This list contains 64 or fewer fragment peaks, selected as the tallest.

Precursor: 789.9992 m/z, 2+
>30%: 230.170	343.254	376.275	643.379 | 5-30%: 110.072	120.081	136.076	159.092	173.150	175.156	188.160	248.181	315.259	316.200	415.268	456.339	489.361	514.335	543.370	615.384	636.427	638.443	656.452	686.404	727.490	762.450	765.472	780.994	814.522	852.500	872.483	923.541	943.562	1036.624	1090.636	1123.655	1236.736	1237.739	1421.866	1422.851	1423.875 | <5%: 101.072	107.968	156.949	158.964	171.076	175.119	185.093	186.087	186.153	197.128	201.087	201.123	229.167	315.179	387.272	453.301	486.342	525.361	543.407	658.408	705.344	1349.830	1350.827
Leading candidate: (+229.16)-LLSLASEFLK(+229.16) (confidence 0.90)
Mods: a TMT 6/10/11-plex tag on the N-terminus and a TMT 6/10/11-plex tag on K10
Calculated mass: 1577.9798 Da
Error: +2.5 ppm
Intensity explained: 61%
Cleavages seen: 9 of 9
Source protein: Kinesin-like protein KIF14 (Kif14, L0N7N1)
Residues: 1525-1534
Precursor neutral mass: 1577.984 Da
Peak annotations: 120.081 = immonium F, 201.123 = LS internal, 230.170 = cleaved tag, 315.259 = a1, 343.254 = b1, 376.275 = y1, 456.339 = b2, 489.361 = y2, 525.361 = b3-H2O, 543.370 = b3, 636.427 = y3, 638.443 = b4-H2O, 656.452 = b4, 727.490 = b5, 765.472 = y4, 780.994 = precursor-H2O++, 814.522 = b6, 852.500 = y5, 923.541 = y6, 943.562 = b7, 1036.624 = y7, 1090.636 = b8, 1123.655 = y8, 1236.736 = y9, 1237.739 = y9 iso1

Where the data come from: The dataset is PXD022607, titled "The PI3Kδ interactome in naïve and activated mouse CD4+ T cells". Sample origin: Mus musculus. Affinity purification of biotin-tagged PI3K p110δ from primary mouse CD4+ T cells, compared with control purifications from BirA-only mice, identifies the p110δ interactome. Purifications from unstimulated and TCR-stimulated cells were compared, and the interactome of naïve CD4+ T cells was compared with that of IL-2-expanded T cell blasts. Three independent experiments were TMT10plex-labelled and pooled. Sample conditions: material: CD4+ T cell blasts; extract: streptavidin affinity purification; mixed: p110δ-AviTag vs control pull-down, unstimulated vs TCR-stimulated. Proteins were cut into peptides with trypsin. The peptide ions were fragmented by HCD; the mass spectrometer was Q Exactive Plus.